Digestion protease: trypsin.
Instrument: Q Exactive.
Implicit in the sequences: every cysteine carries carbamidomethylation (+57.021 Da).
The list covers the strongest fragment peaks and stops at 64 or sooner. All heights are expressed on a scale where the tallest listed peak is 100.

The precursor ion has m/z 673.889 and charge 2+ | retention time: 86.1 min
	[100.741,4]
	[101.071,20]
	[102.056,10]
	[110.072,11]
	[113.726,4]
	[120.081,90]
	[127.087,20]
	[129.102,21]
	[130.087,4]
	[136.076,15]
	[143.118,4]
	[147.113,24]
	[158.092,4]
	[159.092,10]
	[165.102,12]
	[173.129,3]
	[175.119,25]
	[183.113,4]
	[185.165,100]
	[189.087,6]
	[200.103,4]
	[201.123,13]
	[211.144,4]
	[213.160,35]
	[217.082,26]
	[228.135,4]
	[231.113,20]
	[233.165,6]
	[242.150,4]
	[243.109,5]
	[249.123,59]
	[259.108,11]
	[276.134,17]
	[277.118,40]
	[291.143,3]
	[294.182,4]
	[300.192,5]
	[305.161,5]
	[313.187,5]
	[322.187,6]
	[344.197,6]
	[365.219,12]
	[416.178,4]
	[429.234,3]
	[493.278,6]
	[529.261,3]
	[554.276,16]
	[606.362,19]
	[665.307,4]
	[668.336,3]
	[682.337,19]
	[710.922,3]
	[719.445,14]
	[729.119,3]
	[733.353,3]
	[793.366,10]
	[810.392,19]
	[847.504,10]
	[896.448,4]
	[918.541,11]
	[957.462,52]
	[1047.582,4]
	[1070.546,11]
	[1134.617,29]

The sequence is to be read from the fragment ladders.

The uncharged mass of the precursor at m/z 673.889 (2+) is 1345.763 Da.

For the y series, read from the C-terminus and start from water plus a proton (19.018):
y1 147.113: +128.095 = K
y2 294.182: +147.069 = F
y3 365.219: +71.037 = A
y4 493.278: +128.059 = Q
y5 606.362: +113.084 = L/I
y6 719.445: +113.083 = L/I
y7 847.504: +128.059 = Q
y8 918.541: +71.037 = A
y9 1047.582: +129.041 = E
y10 1134.617: +87.035 = S
From the end of the y ladder to the whole peptide (MH+): 212.15 = possibly L/I + V

For the b series, read from the N-terminus and start from a proton (1.007):
b2 213.160: +212.153 = possibly L/I + V
b3 300.192: +87.032 = S
b4 429.234: +129.042 = E

These singly charged ions give only part of the sequence: <212.153>SEAQLLQAFK. Leu and Ile weigh the same, so both are written L.

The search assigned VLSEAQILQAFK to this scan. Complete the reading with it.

212.153 Da is VL, whose residues add up to 212.152.
Whole peptide: calculated 1345.761 Da, measured 1345.763.

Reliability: 0.99
Marked peaks:
| m/z | ion |
|---|---|
| 101.071 | Q immonium |
| 102.056 | E immonium |
| 120.081 | F immonium |
| 129.102 | y1-H2O |
| 130.087 | y1-NH3 |
| 147.113 | y1 |
| 185.165 | a2 |
| 213.160 | b2 |
| 294.182 | y2 |
| 300.192 | b3 |
| 313.187 | AQI internal |
| 365.219 | y3 |
| 416.178 | SEAQ internal |
| 429.234 | b4 |
| 493.278 | y4 |
| 606.362 | y5 |
| 719.445 | y6 |
| 847.504 | y7 |
| 918.541 | y8 |
| 1047.582 | y9 |
| 1134.617 | y10 |
Likely interfering peptide: EFIFQQTMFR (2+), giving y1 175.119, b2 277.118, y2 322.187, y4 554.276, y5 682.337, y6 810.392, y7 957.462, y8 1070.546